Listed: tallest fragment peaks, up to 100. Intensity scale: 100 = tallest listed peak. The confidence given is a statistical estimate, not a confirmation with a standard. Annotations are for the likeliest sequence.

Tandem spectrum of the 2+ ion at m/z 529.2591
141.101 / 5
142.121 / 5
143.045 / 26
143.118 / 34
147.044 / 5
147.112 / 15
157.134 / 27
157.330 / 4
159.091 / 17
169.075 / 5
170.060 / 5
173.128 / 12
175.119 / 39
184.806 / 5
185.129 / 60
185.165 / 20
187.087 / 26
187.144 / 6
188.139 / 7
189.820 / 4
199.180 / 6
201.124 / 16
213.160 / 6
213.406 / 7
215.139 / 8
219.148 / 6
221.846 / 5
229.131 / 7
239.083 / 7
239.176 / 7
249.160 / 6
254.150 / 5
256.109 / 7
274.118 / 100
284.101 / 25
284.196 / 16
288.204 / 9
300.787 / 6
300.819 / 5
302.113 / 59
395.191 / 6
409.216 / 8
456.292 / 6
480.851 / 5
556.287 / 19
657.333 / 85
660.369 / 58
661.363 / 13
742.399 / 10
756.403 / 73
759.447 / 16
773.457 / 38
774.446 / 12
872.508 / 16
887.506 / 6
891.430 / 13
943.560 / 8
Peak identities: 159.091 = imm(W) | 173.128 = internal VT-CO | 175.119 = y1 | 201.124 = internal VT | 229.131 = y2-NH3 | 274.118 = a2 | 284.101 = b2-H2O | 302.113 = b2 | 409.216 = y3 | 556.287 = y4 | 657.333 = y5 | 756.403 = y6
Best hit: DWVTFYAR (99%)
Modifications: none | Chemical formula: C51H68N12O13 | Backbone bonds with an ion: 5 of 7 | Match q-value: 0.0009 | Measured neutral mass: 1056.504 Da | Stretches of unproven order: D1-W2, Y6-A7

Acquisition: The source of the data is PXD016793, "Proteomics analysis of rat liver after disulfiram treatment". Sample organism: Rattus norvegicus. Sample details: strain: Sprague-Dawley; material: liver; treatment: none (standard diet alone); dose: 0 mg/kg body weight; medium: standard diet; time: 12 weeks. Proteolytic enzyme: trypsin. Data were collected with HCD fragmentation on Q Exactive.